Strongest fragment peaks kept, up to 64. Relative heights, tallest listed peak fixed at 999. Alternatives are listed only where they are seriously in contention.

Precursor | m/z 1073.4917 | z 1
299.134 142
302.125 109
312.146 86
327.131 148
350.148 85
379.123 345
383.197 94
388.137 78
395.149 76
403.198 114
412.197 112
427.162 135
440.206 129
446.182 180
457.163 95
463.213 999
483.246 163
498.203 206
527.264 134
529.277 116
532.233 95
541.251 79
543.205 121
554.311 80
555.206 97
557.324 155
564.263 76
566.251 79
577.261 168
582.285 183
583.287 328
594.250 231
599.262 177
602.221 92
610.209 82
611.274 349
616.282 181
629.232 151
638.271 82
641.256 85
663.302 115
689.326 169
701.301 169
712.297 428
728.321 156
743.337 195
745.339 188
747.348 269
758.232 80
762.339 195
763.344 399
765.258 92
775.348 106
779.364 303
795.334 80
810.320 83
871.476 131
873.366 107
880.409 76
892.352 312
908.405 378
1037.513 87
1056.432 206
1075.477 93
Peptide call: YYLGNPAEF 99%
Share of listed intensity explained: 34%
Backbone bonds with an ion: 6 of 8
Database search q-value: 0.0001
From protein: Reticulocalbin-1 (RCN1, Q15293)
Residues: 147-155
Measured neutral mass: 1072.484 Da
Order not fixed by the main ion series: P6-A7
Identified fragments: {"299.134": "a2", "327.131": "b2", "440.206": "b3", "463.213": "y4", "577.261": "y5", "583.287": "a5", "594.250": "b5-NH3", "611.274": "b5", "747.348": "y7", "762.339": "b7-NH3", "779.364": "b7", "880.409": "a8", "908.405": "b8"}

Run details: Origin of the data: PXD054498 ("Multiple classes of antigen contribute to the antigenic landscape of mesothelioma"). The sample analysed here came from Homo sapiens. Sample details: material: pleural effusion cells; clinical group: epithelioid malignant pleural mesothelioma; extract: HLA class I peptides (W6/32 immunoprecipitation). Protease digestion: not performed. Analysis was carried out on Bruker Daltonics timsTOF series.